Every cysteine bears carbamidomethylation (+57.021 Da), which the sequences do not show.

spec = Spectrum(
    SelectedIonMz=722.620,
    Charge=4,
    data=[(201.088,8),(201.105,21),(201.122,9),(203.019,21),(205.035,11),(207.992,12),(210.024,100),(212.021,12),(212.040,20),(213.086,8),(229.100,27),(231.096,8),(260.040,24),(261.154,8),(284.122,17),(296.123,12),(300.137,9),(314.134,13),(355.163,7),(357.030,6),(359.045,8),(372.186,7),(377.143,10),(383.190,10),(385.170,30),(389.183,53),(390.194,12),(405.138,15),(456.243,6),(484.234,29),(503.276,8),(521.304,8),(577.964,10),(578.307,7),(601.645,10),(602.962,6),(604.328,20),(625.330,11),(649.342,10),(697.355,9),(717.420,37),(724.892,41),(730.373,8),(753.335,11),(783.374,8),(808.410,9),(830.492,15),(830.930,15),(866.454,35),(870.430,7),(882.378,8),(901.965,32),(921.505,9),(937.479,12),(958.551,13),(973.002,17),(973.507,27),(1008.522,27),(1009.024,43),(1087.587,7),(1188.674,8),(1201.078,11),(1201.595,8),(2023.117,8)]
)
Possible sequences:
- KKAVEIHHGWYVPDAAAAAPSEAVPMAA	probable, 90%
Modifications: none
Monoisotopic mass: 2886.4487 Da
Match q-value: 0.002
Neutral mass: 2886.451 Da
Ions assigned: 389.183 y4, 724.892 b12(2+), 830.930 b14(2+), 866.454 b15(2+), 577.964 b15(3+), 901.965 b16(2+), 601.645 b16(3+), 937.479 b17(2+), 625.330 b17(3+), 973.002 b18(2+), 1008.522 b19(2+), 284.122 int PDA, 296.123 int PSE-H2O, 300.137 int PMA, 314.134 int PSE, 383.190 int VPDA, 385.170 int APSE, 484.234 int PSEAV, 973.507 b18(2+) iso1, 1009.024 b19(2+) iso1

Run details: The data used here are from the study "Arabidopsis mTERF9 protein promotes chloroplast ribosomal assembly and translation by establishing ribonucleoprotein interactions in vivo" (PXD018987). Organism of origin: Arabidopsis thaliana. The protease here was trypsin. Measurements were performed with Q Exactive as the instrument.